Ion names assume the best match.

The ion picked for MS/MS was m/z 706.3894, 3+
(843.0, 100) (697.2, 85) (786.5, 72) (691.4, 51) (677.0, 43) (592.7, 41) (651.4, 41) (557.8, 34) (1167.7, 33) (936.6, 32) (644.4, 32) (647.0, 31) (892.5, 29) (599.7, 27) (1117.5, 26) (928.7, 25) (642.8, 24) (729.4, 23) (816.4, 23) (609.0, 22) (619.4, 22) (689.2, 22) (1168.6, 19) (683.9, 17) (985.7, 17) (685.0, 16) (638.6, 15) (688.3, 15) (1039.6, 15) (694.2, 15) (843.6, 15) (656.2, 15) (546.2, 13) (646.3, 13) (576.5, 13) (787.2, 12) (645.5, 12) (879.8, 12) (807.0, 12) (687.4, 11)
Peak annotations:
mz,ion
651.4,y12++
729.4,y13++
786.5,y14++
843.0,y15++
892.5,y16++
644.4,y17+++
546.2,b5+
816.4,b7+
879.8,b16++
936.6,b17++
Sequence: ADFVLNRPPYSSGQILLAR
P(correct): 90%
PTMs: none
Theoretical neutral mass: 2116.1429 Da
Precursor mass error: +1.6 ppm
Matched intensity: 34%
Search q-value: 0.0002
Protein: 3-isopropylmalate dehydratase small subunit (leuD, A0A1E7YTP3)
Location: 56-74

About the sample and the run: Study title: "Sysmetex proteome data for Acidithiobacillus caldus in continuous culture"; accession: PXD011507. Taxonomy: Acidithiobacillus caldus. Experimental condition: strain: DSM 8584; genome: GCF_000175575.2; setting: axenic continuous culture, 38 °C; medium: Mackintosh basal salt medium with 5 mM potassium tetrathionate, pH 2.0. The protease here was trypsin. These are CID spectra acquired on LTQ Orbitrap Elite. The fragment scans are low resolution (about ±0.5 m/z).